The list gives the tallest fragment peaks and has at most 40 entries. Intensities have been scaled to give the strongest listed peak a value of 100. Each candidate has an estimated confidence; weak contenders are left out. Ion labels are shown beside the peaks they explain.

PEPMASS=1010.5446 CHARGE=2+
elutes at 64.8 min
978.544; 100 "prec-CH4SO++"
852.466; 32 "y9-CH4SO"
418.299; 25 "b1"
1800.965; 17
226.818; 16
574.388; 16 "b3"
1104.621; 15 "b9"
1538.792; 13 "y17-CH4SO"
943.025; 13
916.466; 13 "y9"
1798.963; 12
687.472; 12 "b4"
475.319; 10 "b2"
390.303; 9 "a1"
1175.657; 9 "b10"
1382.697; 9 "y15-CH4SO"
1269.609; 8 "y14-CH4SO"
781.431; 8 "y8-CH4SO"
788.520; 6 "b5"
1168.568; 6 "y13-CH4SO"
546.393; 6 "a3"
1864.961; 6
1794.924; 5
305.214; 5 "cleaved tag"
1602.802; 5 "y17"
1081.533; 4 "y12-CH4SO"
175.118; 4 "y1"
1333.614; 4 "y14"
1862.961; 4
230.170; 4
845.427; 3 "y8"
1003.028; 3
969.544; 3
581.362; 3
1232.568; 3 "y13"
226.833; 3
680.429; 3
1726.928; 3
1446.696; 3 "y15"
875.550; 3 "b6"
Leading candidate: (+304.21)-IGVLTSGGDAPGM(+15.99)NAAIR
Probability correct: 0.99
Modifications: a TMTpro tag on the N-terminus and oxidation on M13
Elemental formula: C79[13C]7H147N23[15N]2O28S
Monoisotopic mass: 2019.0744 Da
Precursor mass error: +0.1 ppm
Share of listed intensity explained: 78%
Stretches of unproven order: G7-D9, P11-I17

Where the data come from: The proteins had been digested by trypsin. Data acquired on Orbitrap Fusion Lumos.